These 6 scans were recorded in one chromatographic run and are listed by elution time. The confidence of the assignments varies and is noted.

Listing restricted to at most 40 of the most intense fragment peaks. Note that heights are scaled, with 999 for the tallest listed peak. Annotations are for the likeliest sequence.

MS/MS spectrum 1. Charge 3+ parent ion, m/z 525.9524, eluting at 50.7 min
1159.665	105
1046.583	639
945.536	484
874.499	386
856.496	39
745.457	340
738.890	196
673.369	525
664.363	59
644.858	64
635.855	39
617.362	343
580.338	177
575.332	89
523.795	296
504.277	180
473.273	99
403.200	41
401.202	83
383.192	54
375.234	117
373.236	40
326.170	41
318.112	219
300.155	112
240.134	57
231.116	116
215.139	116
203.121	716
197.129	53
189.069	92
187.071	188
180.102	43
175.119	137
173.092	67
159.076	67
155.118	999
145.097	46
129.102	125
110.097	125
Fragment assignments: 175.119: y1 +R; 375.234: y3 +TV; 504.277: y4 +E; 617.362: y5 +L; 745.457: y6 +K; 373.236: y6 2+; 874.499: y7 +E; 945.536: y8 +A; 473.273: y8 2+; 1046.583: y9 +T; 523.795: y9 2+; 1159.665: y10 +I; 580.338: y10 2+; 644.858: y11 2+ +E; 673.369: y12 2+ +G; 738.890: y13 2+ +M; 231.116: b2 +VM; 856.496: y7-H2O; 635.855: y11-H2O 2+; 664.363: y12-H2O 2+; 203.121: a2; 145.097: int. TA-CO; 159.076: int. GE-CO; 173.092: int. TA; 187.071: int. GE; 189.069: int. MG; 197.129: int. IT-H2O; 215.139: int. IT; 300.155: int. GEI; 318.112: int. MGE; 401.202: int. GEIT
Top candidate: VMGEITAEKLETVR
Match confidence: 99%
Formula: C67H118N18O23S
Calculated monoisotopic mass: 1574.8338 Da
Intensity explained: 80%
From protein: GMP synthase [glutamine-hydrolyzing] (guaA, Q8DU81)
Measured neutral mass: 1574.835 Da

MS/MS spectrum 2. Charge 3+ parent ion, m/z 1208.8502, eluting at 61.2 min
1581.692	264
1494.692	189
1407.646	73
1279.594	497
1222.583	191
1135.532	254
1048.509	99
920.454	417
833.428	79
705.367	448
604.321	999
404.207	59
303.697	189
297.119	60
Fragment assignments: 604.321: y5; 705.367: y6 +T; 833.428: y7 +Q; 920.454: y8 +S; 1048.509: y9 +Q; 1135.532: y10 +S; 1222.583: y11 +S; 1279.594: y12 +G; 1407.646: y13 +Q; 1494.692: y14 +S; 297.119: b3-H2O
Top candidate: EGQSNSYNAGGNNNFGGNNFSSQGSSQSQTPNFAR
Match confidence: 90%
Formula: C147H214N50O59
Calculated monoisotopic mass: 3623.5282 Da
Intensity explained: 87%
From protein: Single-stranded DNA-binding protein (ssb, Q8DSD8)
Measured neutral mass: 3623.529 Da

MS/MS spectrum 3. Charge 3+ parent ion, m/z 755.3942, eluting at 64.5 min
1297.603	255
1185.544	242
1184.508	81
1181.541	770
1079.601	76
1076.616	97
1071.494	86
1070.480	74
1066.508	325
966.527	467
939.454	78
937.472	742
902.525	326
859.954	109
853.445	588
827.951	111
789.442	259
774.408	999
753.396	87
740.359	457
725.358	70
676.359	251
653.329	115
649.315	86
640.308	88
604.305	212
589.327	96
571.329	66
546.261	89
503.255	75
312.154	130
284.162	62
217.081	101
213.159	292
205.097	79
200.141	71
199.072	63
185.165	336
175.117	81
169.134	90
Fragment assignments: 653.329: y6; 740.359: y7 +S; 853.445: y8 +L; 966.527: y9 +I; 1079.601: y10 +I; 859.954: y16 2+; 205.097: b2 +FG; 546.261: b5 +INN; 1185.544: b11; 589.327: y6-CH4SO; 676.359: y7-CH4SO; 789.442: y8-CH4SO; 902.525: y9-CH4SO; 753.396: y14-NH3 2+; 725.358: b7-NH3; 284.162: int. PVS; 640.308: int. PVSNQN
Top candidate: FGINNPVSNQNIILSSM[Oxidation]SGKK
Match confidence: 90%
Formula: C97H162N28O32S
Calculated monoisotopic mass: 2263.1631 Da
Intensity explained: 40%
From protein: YfhO family protein (IGS65_007125, A0AAX1K1T0)
Measured neutral mass: 2263.161 Da

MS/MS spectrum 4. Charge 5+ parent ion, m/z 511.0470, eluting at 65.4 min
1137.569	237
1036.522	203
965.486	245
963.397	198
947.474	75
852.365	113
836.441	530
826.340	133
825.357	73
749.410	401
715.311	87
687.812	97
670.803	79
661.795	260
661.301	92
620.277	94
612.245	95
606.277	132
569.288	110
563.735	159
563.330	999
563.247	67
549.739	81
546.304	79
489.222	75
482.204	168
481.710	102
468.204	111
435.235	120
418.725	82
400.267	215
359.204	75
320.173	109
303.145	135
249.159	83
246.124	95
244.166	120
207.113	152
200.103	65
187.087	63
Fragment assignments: 244.166: y2 +PK; 400.267: y3 +R; 563.330: y4 +Y; 749.410: y5 +W; 836.441: y6 +S; 418.725: y6 2+; 965.486: y7 +E; 1036.522: y8 +A; 1137.569: y9 +T; 569.288: y9 2+; 546.304: y4-NH3; 947.474: y7-H2O; 200.103: int. AQ; 320.173: int. YR; 489.222: int. HVDH
Top candidate: SAQSFEHVDHYLTAESWYRPK
Match confidence: 90%
Formula: C116H163N31O35
Calculated monoisotopic mass: 2550.1928 Da
Intensity explained: 55%
From protein: Glucosyltransferase-I (gtfB, P08987)
Measured neutral mass: 2550.199 Da

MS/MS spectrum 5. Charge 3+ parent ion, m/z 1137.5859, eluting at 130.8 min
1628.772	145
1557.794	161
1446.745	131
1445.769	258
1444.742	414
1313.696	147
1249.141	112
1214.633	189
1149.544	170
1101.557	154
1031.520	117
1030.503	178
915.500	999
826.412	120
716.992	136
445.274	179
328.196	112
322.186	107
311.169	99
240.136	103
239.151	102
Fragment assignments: 445.274: y4; 915.500: y8; 1030.503: y9 +D; 1101.557: y10 +A; 1214.633: y11 +L; 1313.696: y12 +V; 1444.742: y13 +M; 328.196: b3 +QKA; 239.151: b2-H2O; 240.136: b2-NH3; 311.169: b3-NH3; 1628.772: b16-NH3; 322.186: int. AHL
Top candidate: QKAVDTLGEEAAAVFDAHLMVLADPEMIGQIK
Match confidence: 60%
Measured neutral mass: 3409.736 Da

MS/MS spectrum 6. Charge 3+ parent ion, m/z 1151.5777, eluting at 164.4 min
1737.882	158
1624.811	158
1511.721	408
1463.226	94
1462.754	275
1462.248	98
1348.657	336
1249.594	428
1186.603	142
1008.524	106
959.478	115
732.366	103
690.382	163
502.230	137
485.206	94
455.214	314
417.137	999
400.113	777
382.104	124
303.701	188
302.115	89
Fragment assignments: 690.382: y7; 1249.594: y12; 1348.657: y13 +V; 1511.721: y14 +Y; 1624.811: y15 +L; 1737.882: y16 +L; 1462.248: y26 2+; 302.115: b2 +WD; 417.137: b3 +D; 455.214: int. DLPE; 1462.754: y26 2+ isotope
Top candidate: WDDLPELDLYLDQVLLYVNQTTDAAASKDK
Match confidence: 90%
Formula: C155H238N36O53
Calculated monoisotopic mass: 3451.7035 Da
Intensity explained: 65%
From protein: DUF1836 domain-containing protein (IGS65_003490, A0AAX1K5D8)
Measured neutral mass: 3451.711 Da

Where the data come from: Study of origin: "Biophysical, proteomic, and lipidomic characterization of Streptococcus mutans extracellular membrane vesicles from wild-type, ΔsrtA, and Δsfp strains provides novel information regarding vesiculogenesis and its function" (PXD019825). The sample under study is from Streptococcus mutans serotype C. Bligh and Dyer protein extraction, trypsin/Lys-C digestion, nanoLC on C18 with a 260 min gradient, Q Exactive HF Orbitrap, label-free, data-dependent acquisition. Sample conditions: material: cytoplasmic membrane; medium: Terleckyj defined medium; genotype: srtA deletion. Protease used: trypsin. Mass spectrometer: Q Exactive HF.